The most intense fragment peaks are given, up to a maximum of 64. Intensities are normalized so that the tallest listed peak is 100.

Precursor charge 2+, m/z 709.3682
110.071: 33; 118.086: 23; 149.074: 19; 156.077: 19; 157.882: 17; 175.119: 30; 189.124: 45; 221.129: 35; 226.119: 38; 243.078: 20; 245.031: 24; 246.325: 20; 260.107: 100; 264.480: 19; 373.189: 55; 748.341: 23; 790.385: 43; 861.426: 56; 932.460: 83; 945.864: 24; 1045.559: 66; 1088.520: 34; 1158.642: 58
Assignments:
175.119  y_1
790.385  y_6
861.426  y_7
932.460  y_8
1045.559  y_9
1158.642  y_10
260.107  b_2
373.189  b_3
243.078  b_2-NH3
110.071  immonium H
Leading candidate: MQLLAASYDLHR
Assignment confidence: 99%
Elemental formula: C62H100N18O18S | Share of listed intensity explained: 61% | Protein match: Spectrin beta chain, erythrocytic (SPTB, P11277) | Location: 1790-1801 | Protein's organism: Homo sapiens | Order not shown by the fragments: M1-Q2, S7-H11

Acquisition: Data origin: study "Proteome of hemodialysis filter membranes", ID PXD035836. Sampled organism(s): Homo sapiens. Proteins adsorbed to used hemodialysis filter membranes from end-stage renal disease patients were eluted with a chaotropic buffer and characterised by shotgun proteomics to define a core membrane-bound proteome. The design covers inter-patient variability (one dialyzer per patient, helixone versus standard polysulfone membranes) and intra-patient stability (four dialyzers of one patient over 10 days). The sample: material: hemodialysis membrane eluate; clinical group: end stage renal disease; treatment: hemodialysis; extract: chaotropic buffer elution; time: day 9; method: Orbitrap Exploris 480 with FAIMS. Proteolysis was carried out with trypsin. Fragment ions were generated by HCD.